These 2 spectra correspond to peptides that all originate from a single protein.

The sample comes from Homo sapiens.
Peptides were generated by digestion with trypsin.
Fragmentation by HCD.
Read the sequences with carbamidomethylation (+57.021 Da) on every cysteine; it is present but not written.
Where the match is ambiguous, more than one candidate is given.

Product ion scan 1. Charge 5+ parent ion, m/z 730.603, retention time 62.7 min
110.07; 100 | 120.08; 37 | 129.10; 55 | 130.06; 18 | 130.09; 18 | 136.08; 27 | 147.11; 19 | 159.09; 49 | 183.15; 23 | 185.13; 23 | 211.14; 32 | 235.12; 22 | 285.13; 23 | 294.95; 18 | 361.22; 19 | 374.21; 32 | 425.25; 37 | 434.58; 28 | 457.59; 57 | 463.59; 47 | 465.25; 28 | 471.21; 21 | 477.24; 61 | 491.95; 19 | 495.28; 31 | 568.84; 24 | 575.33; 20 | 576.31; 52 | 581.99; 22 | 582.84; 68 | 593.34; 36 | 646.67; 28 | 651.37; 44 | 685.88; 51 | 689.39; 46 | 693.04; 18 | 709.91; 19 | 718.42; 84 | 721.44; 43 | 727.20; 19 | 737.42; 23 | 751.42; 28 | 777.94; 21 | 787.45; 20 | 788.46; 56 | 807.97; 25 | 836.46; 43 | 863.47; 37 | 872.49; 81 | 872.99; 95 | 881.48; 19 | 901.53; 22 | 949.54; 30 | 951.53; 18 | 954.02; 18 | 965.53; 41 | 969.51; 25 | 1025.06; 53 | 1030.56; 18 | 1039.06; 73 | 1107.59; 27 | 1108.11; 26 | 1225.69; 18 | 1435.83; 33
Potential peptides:
- KRNIRYGLYHSLLEWFHPLYLLDKKNGFK (very high)
What each peak is:
110.07  imm(H)
120.08  imm(F)
129.10  y1-H2O
130.09  y1-NH3
136.08  imm(Y)
147.11  y1
159.09  imm(W)
183.15  int(PL-CO)
211.14  int(PL)
235.12  int(HP)
285.13  int(FH)
361.22  y6++
374.21  int(PLY)
434.58  b10+++
463.59  b11+++
465.25  y4
471.21  int(WFH)
576.31  y5-NH3
581.99  b14+++
582.84  b9++
593.34  y5
651.37  b10++
685.88  b11-H2O++
693.04  b16+++
709.91  y12-NH3++
718.42  y12++
721.44  y6
727.20  prec-NH3^5
751.42  b12++
777.94  y13-H2O++
807.97  b13++
836.46  y7
872.49  b14++
872.99  b14++ 13C
949.54  y8
965.53  b15++
1030.56  b16-NH3++
1039.06  b16++
1107.59  b17++
1225.69  y10
1435.83  y12

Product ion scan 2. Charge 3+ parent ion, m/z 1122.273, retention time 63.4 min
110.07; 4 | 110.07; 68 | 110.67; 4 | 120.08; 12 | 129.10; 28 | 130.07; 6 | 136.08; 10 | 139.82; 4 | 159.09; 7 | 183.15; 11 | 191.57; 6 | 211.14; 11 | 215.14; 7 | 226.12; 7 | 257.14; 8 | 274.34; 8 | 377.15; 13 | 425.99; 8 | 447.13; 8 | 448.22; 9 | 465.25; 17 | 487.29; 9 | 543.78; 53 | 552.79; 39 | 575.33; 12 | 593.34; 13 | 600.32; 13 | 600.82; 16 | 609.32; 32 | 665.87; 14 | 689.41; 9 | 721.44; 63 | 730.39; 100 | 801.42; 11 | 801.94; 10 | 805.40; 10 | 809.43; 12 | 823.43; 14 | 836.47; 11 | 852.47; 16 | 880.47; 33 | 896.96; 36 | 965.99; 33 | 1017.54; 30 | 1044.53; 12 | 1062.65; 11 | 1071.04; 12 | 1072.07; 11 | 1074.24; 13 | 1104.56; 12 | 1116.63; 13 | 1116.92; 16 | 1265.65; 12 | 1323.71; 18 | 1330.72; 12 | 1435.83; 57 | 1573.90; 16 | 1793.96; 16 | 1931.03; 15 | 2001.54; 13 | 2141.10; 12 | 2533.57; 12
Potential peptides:
- NIRYGLYHSLLEWFHPLYLLDKKNGFK (very high)
What each peak is:
110.07  imm(H)
120.08  imm(F)
129.10  y1-H2O
136.08  imm(Y)
159.09  imm(W)
183.15  int(PL-CO)
211.14  int(PL)
448.22  y4-NH3
465.25  y4
487.29  int(PLYL)
543.78  b9-H2O++
552.79  b9++
593.34  y5
600.32  b10-H2O++
600.82  b10-NH3++
609.32  b10++
665.87  b11++
721.44  y6
730.39  b12++
823.43  b13++
836.47  y7
852.47  a7
880.47  b7
896.96  b14++
1017.54  b8
1062.65  y9
1104.56  b9
1330.72  b11
1435.83  y12

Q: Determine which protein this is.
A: Tissue alpha-L-fucosidase (FUCA1, P04066).

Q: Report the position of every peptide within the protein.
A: KRNIRYGLYHSLLEWFHPLYLLDKKNGFK (174-202), NIRYGLYHSLLEWFHPLYLLDKKNGFK (176-202).

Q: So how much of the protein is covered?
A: The sequence coverage is 29 of 466 residues, equal to 6%.